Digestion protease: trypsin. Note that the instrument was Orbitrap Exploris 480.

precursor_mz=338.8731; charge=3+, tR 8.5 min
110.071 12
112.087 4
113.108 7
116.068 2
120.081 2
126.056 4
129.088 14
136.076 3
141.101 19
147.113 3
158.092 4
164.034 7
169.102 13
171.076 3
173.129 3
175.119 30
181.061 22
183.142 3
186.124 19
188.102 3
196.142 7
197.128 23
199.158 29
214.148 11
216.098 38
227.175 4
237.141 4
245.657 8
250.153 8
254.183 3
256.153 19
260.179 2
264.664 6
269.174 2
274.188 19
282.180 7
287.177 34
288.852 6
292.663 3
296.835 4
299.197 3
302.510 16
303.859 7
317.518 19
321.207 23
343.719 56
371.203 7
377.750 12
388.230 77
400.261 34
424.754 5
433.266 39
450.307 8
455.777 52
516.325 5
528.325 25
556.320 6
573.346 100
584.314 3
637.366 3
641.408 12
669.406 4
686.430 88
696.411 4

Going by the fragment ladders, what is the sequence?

Precursor: m/z 338.8731; charge: 3+; neutral mass: 1013.597 Da.

Reading from the C-terminal end, the y series starts at water plus a proton (19.018):
y1 175.119: +156.101 = R
y2 274.188: +99.069 = V
y3 388.230: +114.042 = N
y4 573.346: +185.116 = K(+57.02)
y5 686.430: +113.084 = L/I
From the last y ion to the whole peptide (MH+): 328.17 = an open gap

Reading, N- to C-terminus: [gap 328.17]LK[+57.0215]NVR (unresolved stretches are given as masses). Read L as L or I.

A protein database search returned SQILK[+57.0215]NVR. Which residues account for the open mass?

The gap of 328.17 is SQI, calculated 328.175.
The whole peptide comes to 1013.598 Da, against 1013.597 measured.

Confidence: 0.90
Peak annotations: immonium R-NH3 112.087, y1-NH3 158.092, y1 175.119, a2 188.102, b2 216.098, int(IL) 227.175, y2 274.188, y4++ 287.177, y5++ 343.719, y3-NH3 371.203, y3 388.230, y6++ 400.261, y7-NH3++ 455.777, y4-NH3 556.320, y4 573.346, y5-NH3 669.406, y5 686.430